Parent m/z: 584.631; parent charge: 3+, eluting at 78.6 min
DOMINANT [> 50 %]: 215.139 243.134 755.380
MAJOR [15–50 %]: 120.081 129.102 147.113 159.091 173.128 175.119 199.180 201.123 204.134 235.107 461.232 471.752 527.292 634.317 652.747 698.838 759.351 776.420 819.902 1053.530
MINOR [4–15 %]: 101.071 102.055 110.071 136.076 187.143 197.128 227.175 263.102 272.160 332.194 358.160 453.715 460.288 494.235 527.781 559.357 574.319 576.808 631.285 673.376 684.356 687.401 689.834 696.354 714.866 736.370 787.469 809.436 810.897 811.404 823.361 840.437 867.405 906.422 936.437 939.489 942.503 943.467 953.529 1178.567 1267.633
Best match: IELEDVNDHLIEQGK (secure)
Formula: C75H122N20O28; Bonds covered: 13 of 14
Annotated peaks: 101.071 (imm Q), 102.055 (imm E), 110.071 (imm H), 129.102 (y1-H2O), 147.113 (y1), 199.180 (LI-CO internal), 204.134 (y2), 215.139 (a2), 227.175 (LI internal), 243.134 (b2), 332.194 (y3), 358.160 (LED internal), 461.232 (y4), 574.319 (y5), 576.808 (y10++), 634.317 (y11++), 687.401 (y6), 689.834 (y12-H2O++), 698.838 (y12++), 755.380 (y13++), 810.897 (y14-H2O++), 811.404 (y14-H2O++ M+1), 819.902 (y14++), 939.489 (y8), 1053.530 (y9), 1178.567 (b10), 1267.633 (y11)

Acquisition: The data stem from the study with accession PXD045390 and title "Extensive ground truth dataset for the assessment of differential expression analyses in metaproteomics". Protease for the digest: trypsin. Instrument: Orbitrap Exploris 480 (fragmentation by HCD).